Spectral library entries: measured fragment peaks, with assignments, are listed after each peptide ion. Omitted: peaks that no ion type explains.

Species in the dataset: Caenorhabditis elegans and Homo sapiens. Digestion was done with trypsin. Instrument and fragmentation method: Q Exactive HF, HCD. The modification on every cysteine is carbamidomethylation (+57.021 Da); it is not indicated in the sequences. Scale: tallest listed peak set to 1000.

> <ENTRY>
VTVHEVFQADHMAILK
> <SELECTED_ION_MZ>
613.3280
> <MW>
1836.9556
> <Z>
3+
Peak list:
129.1025 ... 841 = y1-H2O
130.0864 ... 847 = y1-NH3
147.1129 ... 1000 = y1
173.1288 ... 655 = a2
183.1133 ... 390 = b2-H2O
201.1234 ... 714 = b2
260.1967 ... 428 = y2
282.1813 ... 124 = b3-H2O
338.1797 ... 120 = TVH internal
340.1430 ... 88 = HMA internal
348.1669 ... 142 = VHE-H2O internal
356.7123 ... 177 = y6++
366.1768 ... 367 = VHE internal
373.2799 ... 112 = y3
409.2548 ... 122 = a4
437.2513 ... 179 = b4
444.3157 ... 120 = y4
453.2274 ... 99 = HMAI internal
455.1701 ... 192 = ADHM internal
504.7662 ... 90 = y9-H2O++
513.5963 ... 477 = y13+++
566.2969 ... 434 = b5
575.3571 ... 167 = y5
587.3051 ... 153 = y10++
623.3014 ... 85 = b11-H2O++
623.7988 ... 149 = b11-NH3++
632.3124 ... 540 = b11++
665.3650 ... 266 = b6
697.8322 ... 372 = b12++
712.4133 ... 183 = y6
724.3539 ... 87 = b13-H2O++
733.3536 ... 549 = b13++
769.8885 ... 240 = y13++
827.4437 ... 109 = y7
898.4769 ... 204 = y8
1009.5046 ... 99 = y9-NH3
1026.5386 ... 142 = y9
1126.5532 ... 210 = b10
1173.6041 ... 109 = y10
Conf.: firm, 99%

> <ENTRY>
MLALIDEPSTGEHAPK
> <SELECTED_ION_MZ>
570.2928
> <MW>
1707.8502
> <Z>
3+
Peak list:
129.1024 ... 274 = y1-H2O
130.0866 ... 135 = y1-NH3
147.1127 ... 227 = y1
217.1370 ... 1000 = a2
226.1553 ... 38 = y2-H2O
244.1659 ... 215 = y2
245.1318 ... 359 = b2
298.2129 ... 68 = LAL internal
315.2031 ... 71 = y3
316.1694 ... 219 = b3
342.2027 ... 70 = LID internal
358.1632 ... 81 = IDE internal
395.1679 ... 55 = GEHA internal
452.2623 ... 69 = y4
517.7494 ... 78 = y10-H2O++
609.2630 ... 52 = PSTGEH internal
638.3216 ... 60 = y6
739.3748 ... 92 = y7
826.4006 ... 112 = y8
923.4583 ... 351 = y9
1052.5016 ... 56 = y10
1167.5303 ... 122 = y11
Conf.: firm, 99%

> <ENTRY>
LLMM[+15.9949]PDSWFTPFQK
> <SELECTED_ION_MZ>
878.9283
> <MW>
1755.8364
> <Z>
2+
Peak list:
129.1026 ... 63 = y1-H2O
130.0867 ... 53 = y1-NH3
147.1131 ... 80 = y1
159.0921 ... 34 = imm W
185.0922 ... 21 = PD-CO internal
199.1807 ... 491 = a2
213.0872 ... 57 = PD internal
217.1347 ... 84 = PF-CO internal
227.1755 ... 904 = b2
245.0956 ... 24 = M[+15.9949]P internal
245.1294 ... 127 = PF internal
257.1606 ... 92 = y2-H2O
258.1444 ... 162 = y2-NH3
274.1194 ... 28 = SW internal
275.1713 ... 157 = y2
276.1341 ... 37 = FQ internal
279.0830 ... 238 = MM[+15.9949] internal
282.1082 ... 22 = PDS-H2O internal
300.1189 ... 89 = PDS internal
328.1664 ... 46 = FTP-H2O internal
340.2058 ... 44 = b3-H2O
346.1746 ... 22 = FTP internal
358.2159 ... 351 = b3
360.1218 ... 17 = M[+15.9949]PD internal
373.1873 ... 205 = PFQ internal
392.1663 ... 140 = LMM[+15.9949] internal
422.2409 ... 70 = y3
441.2531 ... 26 = b4-CH4SO
474.2355 ... 32 = TPFQ internal
486.1964 ... 48 = PDSW internal
502.2691 ... 42 = y4-NH3
505.2516 ... 89 = b4
519.2929 ... 1000 = y4
602.3338 ... 40 = y5-H2O
620.3406 ... 226 = y5
626.8045 ... 50 = y10++
633.2672 ... 42 = PDSWF internal
691.3121 ... 24 = y11-H2O++
734.3181 ... 79 = PDSWFT internal
749.3979 ... 21 = y6-H2O
767.4097 ... 136 = y6
846.9263 ... 34 = p-CH4SO++
953.4972 ... 57 = y7
1040.5226 ... 135 = y8
1155.5381 ... 45 = y9
1174.5634 ... 31 = b10-CH4SO
1234.5936 ... 59 = y10-H2O
1235.5807 ... 44 = y10-NH3
1252.5999 ... 574 = y10
1399.6244 ... 31 = y11
1466.6720 ... 32 = y12-CH4SO
1530.6666 ... 17 = y12
Conf.: firm, 99%

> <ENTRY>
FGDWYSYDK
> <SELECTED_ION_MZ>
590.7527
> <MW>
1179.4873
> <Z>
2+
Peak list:
84.0817 ... 36 = imm K-NH3
88.0399 ... 14 = imm D
120.0810 ... 1000 = imm F
129.1023 ... 62 = y1-H2O
130.0865 ... 35 = y1-NH3
136.0759 ... 71 = imm Y
147.1129 ... 83 = y1
159.0916 ... 162 = imm W
173.0555 ... 11 = GD internal
177.1022 ... 99 = a2
187.0877 ... 13 = b2-H2O
205.0972 ... 98 = b2
223.1082 ... 25 = YS-CO internal
244.1293 ... 20 = y2-H2O
251.1021 ... 32 = YS internal
262.1397 ... 110 = y2
279.0985 ... 11 = YD internal
302.1132 ... 49 = b3-H2O
320.1239 ... 83 = b3
322.1557 ... 20 = WY-CO internal
350.1488 ... 16 = WY internal
359.1354 ... 43 = GDW internal
366.1295 ... 13 = SYD internal
422.6820 ... 11 = y6-NH3++
425.2027 ... 89 = y3
512.2356 ... 133 = y4
529.1917 ... 19 = YSYD internal
675.2993 ... 101 = y5
861.3807 ... 53 = y6
976.4050 ... 39 = y7
1015.4136 ... 10 = y8-H2O
1033.4218 ... 82 = y8
Conf.: firm, 99%

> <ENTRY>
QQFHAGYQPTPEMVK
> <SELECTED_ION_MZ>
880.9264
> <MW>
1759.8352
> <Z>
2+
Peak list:
129.0655 ... 82 = AG internal
129.1025 ... 453 = y1-H2O
130.0867 ... 306 = y1-NH3
136.0756 ... 162 = imm Y
147.1128 ... 592 = y1
171.1128 ... 117 = PT-CO internal
199.1078 ... 303 = PT internal
209.1037 ... 69 = HA internal
227.1026 ... 678 = PE internal
239.1137 ... 281 = b2-H2O
240.0979 ... 267 = b2-NH3
246.1814 ... 347 = y2
257.1219 ... 328 = b2
285.1351 ... 189 = FH internal
292.1295 ... 89 = YQ internal
356.1745 ... 69 = FHA internal
358.1429 ... 475 = PEM internal
377.2222 ... 286 = y3
386.1812 ... 183 = b3-H2O
387.1636 ... 62 = b3-NH3
404.1944 ... 143 = b3
425.2046 ... 201 = PTPE internal
457.2099 ... 180 = PEMV internal
471.7178 ... 74 = b8-H2O++
480.7180 ... 100 = b8++
523.2401 ... 188 = b4-H2O
524.2249 ... 439 = b4-NH3
541.2506 ... 145 = b4
556.2443 ... 121 = PTPEM internal
570.7620 ... 112 = b10-H2O++
594.2749 ... 82 = b5-H2O
595.2601 ... 256 = b5-NH3
603.3181 ... 1000 = y5
612.2850 ... 113 = b5
652.2801 ... 187 = b6-NH3
655.3088 ... 106 = PTPEMV internal
679.3331 ... 181 = y12++
683.8145 ... 145 = b12-H2O++
684.3029 ... 89 = b12-NH3++
801.4186 ... 567 = y7
814.3644 ... 157 = b7-H2O
815.3444 ... 252 = b7-NH3
832.3734 ... 204 = b7
871.9225 ... 442 = p-H2O++
872.4132 ... 404 = p-NH3++
911.4595 ... 76 = y8-H2O
912.4482 ... 170 = y8-NH3
942.4263 ... 219 = b8-H2O
943.4105 ... 559 = b8-NH3
960.4364 ... 293 = b8
1092.5411 ... 61 = y9
1140.5166 ... 147 = b10-H2O
1141.5066 ... 218 = b10-NH3
1149.5593 ... 360 = y10
1158.5331 ... 110 = b10
1220.5983 ... 427 = y11
1367.5880 ... 134 = b12-NH3
1498.6307 ... 93 = b13-NH3
1504.7148 ... 118 = y13
Conf.: firm, 99%

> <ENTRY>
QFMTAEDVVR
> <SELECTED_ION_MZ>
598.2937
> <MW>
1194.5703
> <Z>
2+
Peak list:
84.0450 ... 425 = imm E-H2O
101.0714 ... 576 = a1
102.0555 ... 286 = imm E
104.0533 ... 301 = imm M
112.0869 ... 134 = imm R-NH3
120.0811 ... 1000 = imm F
158.0916 ... 90 = y1-NH3
175.1192 ... 832 = y1
248.1384 ... 223 = a2
257.1613 ... 112 = y2-NH3
258.1230 ... 156 = b2-H2O
276.1348 ... 105 = b2
373.2562 ... 149 = y3
488.2827 ... 96 = y4
589.2875 ... 174 = p-H2O++
688.3618 ... 214 = y6
789.4125 ... 415 = y7
920.4521 ... 314 = y8
Conf.: firm, 99%